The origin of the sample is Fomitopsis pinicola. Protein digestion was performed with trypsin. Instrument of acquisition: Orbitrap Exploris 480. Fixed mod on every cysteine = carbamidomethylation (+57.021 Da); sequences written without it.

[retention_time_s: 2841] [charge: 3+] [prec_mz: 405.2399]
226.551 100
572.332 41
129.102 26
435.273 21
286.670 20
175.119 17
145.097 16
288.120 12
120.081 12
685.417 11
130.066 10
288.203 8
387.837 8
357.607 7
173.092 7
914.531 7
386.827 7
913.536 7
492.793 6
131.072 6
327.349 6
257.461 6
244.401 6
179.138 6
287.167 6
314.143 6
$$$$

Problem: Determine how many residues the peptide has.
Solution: Peptide length = 10 residues.

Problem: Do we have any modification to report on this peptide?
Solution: None.

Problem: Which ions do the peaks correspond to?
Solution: y1+ at 175.119; y2+ at 288.203; y3+ at 435.273; y4+ at 572.332; y4++ at 286.670; y5+ at 685.417; y7+ at 913.536; y8++ at 492.793; int TAD at 288.120; immonium F at 120.081

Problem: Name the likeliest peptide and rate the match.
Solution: KTADLIHFLR
Confidence: very high

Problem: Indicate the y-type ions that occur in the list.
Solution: y1, y2, y3, y4, y5, y7 and y8.

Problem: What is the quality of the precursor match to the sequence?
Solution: The theoretical value, m/z 405.2399, yields a relative error of 0.0 ppm.

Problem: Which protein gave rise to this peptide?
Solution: Uncharacterized protein (DAEQUDRAFT_724823, A0A165RR21, Daedalea quercina), residues 192 to 201 (other genes whose proteins hold it: 1).